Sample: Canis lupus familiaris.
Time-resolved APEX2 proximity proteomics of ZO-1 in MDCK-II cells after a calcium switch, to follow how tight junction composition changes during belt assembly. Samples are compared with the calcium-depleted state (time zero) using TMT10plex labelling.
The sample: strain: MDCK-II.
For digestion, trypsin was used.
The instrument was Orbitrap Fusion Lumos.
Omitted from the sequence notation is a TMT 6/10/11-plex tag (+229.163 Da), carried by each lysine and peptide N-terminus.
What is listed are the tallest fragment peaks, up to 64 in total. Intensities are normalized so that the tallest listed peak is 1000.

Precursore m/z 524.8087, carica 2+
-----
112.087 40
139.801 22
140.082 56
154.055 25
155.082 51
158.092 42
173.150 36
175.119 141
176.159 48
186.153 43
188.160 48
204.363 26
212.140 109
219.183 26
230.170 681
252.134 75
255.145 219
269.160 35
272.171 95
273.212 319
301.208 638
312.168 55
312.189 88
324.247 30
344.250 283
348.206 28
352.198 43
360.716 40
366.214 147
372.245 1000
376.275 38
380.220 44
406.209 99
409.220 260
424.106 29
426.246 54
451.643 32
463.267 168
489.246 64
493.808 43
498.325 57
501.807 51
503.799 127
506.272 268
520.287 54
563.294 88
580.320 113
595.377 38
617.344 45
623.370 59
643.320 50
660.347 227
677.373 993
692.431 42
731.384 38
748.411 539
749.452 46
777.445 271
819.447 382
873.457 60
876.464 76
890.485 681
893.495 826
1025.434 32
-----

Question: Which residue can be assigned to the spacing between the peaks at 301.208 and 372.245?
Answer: Measured gap 71.037 versus residue mass 71.037: a match to alanine (A).

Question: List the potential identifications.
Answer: AAPGPPGPR (prob. 0.99)

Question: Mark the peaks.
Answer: {"immonium R-NH3": 112.087, "int PG": 155.082, "y(1)-NH3": 158.092, "y(1)": 175.119, "intact tag": 230.170, "int PGP": 252.134, "y(2)-NH3": 255.145, "y(2)": 272.171, "a(1)": 273.212, "b(1)": 301.208, "y(3)-NH3": 312.168, "a(2)": 344.250, "b(2)": 372.245, "int PGPPG": 406.209, "y(4)-NH3": 409.220, "y(4)": 426.246, "y(5)-NH3": 506.272, "y(6)-NH3": 563.294, "y(6)": 580.320, "a(5)": 595.377, "b(5)": 623.370, "y(7)-NH3": 660.347, "y(7)": 677.373, "y(8)-NH3": 731.384, "y(8)": 748.411, "a(7)": 749.452, "b(7)": 777.445}

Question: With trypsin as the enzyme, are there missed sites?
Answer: Zero missed sites.

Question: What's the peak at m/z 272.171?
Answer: The signal at m/z 272.171 corresponds to y(2), namely the last 2 residues (PR), charge 1+.